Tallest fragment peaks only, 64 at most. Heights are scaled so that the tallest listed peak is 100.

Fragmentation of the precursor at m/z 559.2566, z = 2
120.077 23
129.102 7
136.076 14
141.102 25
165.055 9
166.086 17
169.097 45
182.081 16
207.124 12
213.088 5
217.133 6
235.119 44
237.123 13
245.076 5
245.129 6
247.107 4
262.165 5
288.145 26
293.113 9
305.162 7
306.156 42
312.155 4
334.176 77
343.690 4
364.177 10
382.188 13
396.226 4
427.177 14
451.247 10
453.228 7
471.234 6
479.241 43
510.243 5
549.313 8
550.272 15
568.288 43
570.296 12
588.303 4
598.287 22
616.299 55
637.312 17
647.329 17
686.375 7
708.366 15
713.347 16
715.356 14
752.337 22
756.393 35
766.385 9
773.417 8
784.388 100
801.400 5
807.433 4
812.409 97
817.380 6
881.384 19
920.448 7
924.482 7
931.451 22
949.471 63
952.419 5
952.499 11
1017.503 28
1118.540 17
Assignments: y1 +F (166.086) | y2 +A (237.123) | b4 (427.177) | b6 +PI (637.312) | b7 +D (752.337) | b8 +E (881.384) | b9 +A (952.419) | b8-CH4SO (817.380)
Peptide candidates: {"HAM[Oxidation]APIDEAF": 0.90}
Mods: oxidation on M3
Elemental formula: C49H72N12O16S
Theoretical neutral mass: 1116.4910 Da
Error: +6.8 ppm
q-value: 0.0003
Source protein: E3 ubiquitin-protein ligase TRIM4 (TRIM4, Q9C037)
Position in protein: 118-127
Apparently also in the isolation window: APHPFPHPAF [z=2] - b2 (169.097) | b3 (306.156) | y3 (334.176) | y4 (471.234) | y5 (568.288) | b6 (647.329) | y6 (715.356) | b7 (784.388) | y7 (812.409) | y8 (949.471)

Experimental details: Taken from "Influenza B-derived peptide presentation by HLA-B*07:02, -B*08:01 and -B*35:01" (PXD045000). The sample was sourced from Homo sapiens. Conditions of this sample: strain: C1R.B*35:01; material: B-lymphoblastoid cells; genotype: transfected with HLA-B*35:01; treatment: uninfected; extract: HLA class I peptides immunopurified with W6/32 antibody; fraction: pool 1. The peptides under study were measured in the absence of a protease digestion step. These spectra were measured on Q Exactive.